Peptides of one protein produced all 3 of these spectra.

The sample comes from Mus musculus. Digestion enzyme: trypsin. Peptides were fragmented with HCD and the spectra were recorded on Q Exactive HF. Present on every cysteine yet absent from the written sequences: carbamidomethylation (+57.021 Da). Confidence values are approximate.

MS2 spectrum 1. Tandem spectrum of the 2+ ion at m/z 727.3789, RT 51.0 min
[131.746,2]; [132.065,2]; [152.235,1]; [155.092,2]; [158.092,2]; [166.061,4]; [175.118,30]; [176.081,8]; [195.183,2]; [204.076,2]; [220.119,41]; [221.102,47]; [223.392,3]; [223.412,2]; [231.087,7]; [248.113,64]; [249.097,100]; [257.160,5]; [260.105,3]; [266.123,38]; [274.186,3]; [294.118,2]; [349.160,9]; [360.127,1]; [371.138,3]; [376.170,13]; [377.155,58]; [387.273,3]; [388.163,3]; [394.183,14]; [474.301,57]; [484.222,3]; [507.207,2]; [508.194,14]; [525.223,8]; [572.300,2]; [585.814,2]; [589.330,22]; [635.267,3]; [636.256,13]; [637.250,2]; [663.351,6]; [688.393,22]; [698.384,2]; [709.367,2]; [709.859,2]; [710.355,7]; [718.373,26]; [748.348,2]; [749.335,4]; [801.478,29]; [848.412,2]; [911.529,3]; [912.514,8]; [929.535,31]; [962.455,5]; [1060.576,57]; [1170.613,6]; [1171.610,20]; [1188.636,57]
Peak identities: 175.12 = y1 +R, 274.19 = y2 +V, 387.27 = y3 +I, 474.30 = y4 +S, 589.33 = y5 +D, 688.39 = y6 +V, 801.48 = y7 +L, 929.54 = y8 +Q, 1060.58 = y9 +M, 1188.64 = y10 +Q, 663.35 = y11²⁺ +H, 266.12 = b2 +QH, 394.18 = b3 +Q, 525.22 = b4 +M, 158.09 = y1-NH3, 257.16 = y2-NH3, 572.30 = y5-NH3, 911.53 = y8-H2O, 912.51 = y8-NH3, 1171.61 = y10-NH3, 585.81 = y10-H2O²⁺, 248.11 = b2-H2O, 249.10 = b2-NH3, 376.17 = b3-H2O, 377.16 = b3-NH3, 507.21 = b4-H2O, 508.19 = b4-NH3, 635.27 = b5-H2O, 636.26 = b5-NH3, 748.35 = b6-H2O, 749.34 = b6-NH3, 848.41 = b7-NH3, 962.46 = b8-H2O, 718.37 = parent-H2O²⁺, 260.11 = QM internal, 388.16 = QMQ internal
Suggested sequence: QHQMQLVDSIVR, 0.99

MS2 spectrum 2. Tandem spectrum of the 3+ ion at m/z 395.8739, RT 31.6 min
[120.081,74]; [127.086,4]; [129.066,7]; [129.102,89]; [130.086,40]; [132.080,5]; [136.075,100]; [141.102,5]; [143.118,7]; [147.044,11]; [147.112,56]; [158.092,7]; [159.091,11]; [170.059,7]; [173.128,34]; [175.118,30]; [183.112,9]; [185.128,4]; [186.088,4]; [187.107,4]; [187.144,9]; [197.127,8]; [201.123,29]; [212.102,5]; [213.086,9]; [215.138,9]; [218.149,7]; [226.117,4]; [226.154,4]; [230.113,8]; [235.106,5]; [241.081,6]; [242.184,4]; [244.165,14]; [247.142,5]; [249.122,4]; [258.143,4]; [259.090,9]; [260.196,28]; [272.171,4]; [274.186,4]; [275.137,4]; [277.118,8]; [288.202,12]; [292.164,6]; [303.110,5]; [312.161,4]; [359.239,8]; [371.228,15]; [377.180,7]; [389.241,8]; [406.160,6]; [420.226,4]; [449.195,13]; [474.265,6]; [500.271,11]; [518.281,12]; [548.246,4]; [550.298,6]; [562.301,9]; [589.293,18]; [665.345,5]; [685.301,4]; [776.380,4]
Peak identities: 147.11 = y1 +K, 260.20 = y2 +L, 389.24 = y3 +E, 518.28 = y4 +E, 665.35 = y5 +F, 292.16 = b2 +YK, 129.10 = y1-H2O, 130.09 = y1-NH3, 242.18 = y2-H2O, 371.23 = y3-H2O, 500.27 = y4-H2O, 776.38 = y6-NH3, 275.14 = b2-NH3, 212.10 = TQ-H2O internal, 230.11 = TQ internal, 241.08 = EE-H2O internal, 249.12 = FE-CO internal, 259.09 = EE internal, 277.12 = FE internal, 377.18 = TQF internal, 406.16 = FEE internal, 120.08 = immonium F, 136.08 = immonium Y
Suggested sequence: YKTQFEELK, 0.99

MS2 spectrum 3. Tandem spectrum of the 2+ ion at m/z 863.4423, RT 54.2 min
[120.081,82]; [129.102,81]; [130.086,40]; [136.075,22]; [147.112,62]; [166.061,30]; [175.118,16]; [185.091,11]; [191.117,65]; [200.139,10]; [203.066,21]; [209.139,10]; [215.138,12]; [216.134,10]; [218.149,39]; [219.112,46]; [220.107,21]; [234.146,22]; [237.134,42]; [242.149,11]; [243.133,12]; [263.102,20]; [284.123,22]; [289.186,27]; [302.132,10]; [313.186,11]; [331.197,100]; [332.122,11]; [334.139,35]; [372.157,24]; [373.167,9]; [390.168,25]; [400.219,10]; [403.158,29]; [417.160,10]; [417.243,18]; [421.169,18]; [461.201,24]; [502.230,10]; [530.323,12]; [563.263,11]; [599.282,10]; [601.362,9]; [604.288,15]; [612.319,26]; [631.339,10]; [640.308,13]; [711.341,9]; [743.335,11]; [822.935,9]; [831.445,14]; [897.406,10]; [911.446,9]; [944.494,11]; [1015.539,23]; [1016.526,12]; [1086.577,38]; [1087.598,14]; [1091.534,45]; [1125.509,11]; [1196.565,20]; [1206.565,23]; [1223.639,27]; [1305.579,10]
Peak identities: 147.11 = y1 +K, 218.15 = y2 +A, 289.19 = y3 +A, 417.24 = y4 +Q, 530.32 = y5 +L, 601.36 = y6 +A, 944.49 = y9 +DVE, 1015.54 = y10 +A, 1086.58 = y11 +A, 1223.64 = y12 +H, 612.32 = y12²⁺, 243.13 = b2 +EL, 390.17 = b3 +M[+15.9949], 640.31 = b5 +LH, 711.34 = b6 +A, 897.41 = b8 +AD, 1125.51 = b10 +VE, 563.26 = b10²⁺, 1196.57 = b11 +A, 129.10 = y1-H2O, 130.09 = y1-NH3, 200.14 = y2-H2O, 400.22 = y4-NH3, 372.16 = b3-H2O, 215.14 = a2, 831.45 = parent-CH4SO²⁺, 313.19 = ALQ internal
Suggested sequence: ELM[+15.9949]LHAADVEALQAAK, 0.99

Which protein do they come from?
Nucleoprotein TPR (Tpr, F6ZDS4).